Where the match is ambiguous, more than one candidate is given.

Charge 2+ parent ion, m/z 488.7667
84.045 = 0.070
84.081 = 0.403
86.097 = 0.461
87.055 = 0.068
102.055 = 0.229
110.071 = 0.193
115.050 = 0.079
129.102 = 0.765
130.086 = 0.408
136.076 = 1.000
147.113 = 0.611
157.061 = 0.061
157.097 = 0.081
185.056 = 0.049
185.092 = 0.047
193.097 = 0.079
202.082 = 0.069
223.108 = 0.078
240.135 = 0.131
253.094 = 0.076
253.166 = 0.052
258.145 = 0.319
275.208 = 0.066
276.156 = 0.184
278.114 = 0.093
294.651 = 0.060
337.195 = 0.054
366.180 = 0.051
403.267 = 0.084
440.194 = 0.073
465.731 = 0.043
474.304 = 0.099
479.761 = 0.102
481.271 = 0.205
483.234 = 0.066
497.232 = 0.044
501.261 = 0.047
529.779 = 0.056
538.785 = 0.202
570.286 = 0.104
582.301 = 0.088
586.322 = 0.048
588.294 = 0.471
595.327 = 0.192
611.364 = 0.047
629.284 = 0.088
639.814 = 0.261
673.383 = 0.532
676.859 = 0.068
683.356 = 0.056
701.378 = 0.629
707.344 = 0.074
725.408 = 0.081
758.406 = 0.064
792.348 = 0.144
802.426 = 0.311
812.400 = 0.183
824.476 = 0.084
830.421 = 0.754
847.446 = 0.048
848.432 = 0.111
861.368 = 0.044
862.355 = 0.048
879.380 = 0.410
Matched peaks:
- 147.113: y1
- 276.156: y2
- 848.432: y7
- 258.145: b2
- 501.261: b4
- 701.378: b6
- 830.421: b7
- 129.102: y1-18
- 130.086: y1-17
- 240.135: b2-18
- 683.356: b6-18
- 812.400: b7-18
- 673.383: a6
- 802.426: a7
- 479.761: precursor-18(2+)
- 84.045: E-18 immonium
- 84.081: K-17 immonium
- 86.097: L/I immonium
- 102.055: E immonium
Peptide call: KEN[+0.9840]KLSEK (85%)
Mass error: -4.9 ppm
Matched intensity: 53%
Backbone bonds with an ion: 5 of 7
Neutral mass: 975.519 Da
Order not fixed by the main ion series: N3-K4, L5-S6

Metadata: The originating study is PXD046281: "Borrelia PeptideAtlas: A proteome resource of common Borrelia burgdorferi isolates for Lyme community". The specimen is from Borreliella burgdorferi. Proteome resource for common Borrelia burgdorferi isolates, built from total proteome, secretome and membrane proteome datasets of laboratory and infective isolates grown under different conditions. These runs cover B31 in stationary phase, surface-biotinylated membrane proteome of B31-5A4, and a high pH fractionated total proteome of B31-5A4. Recorded for this sample: run type: fraction series; strain: B31-5A4; extract: total proteome, high pH reversed-phase fractionation; fraction: fraction 13.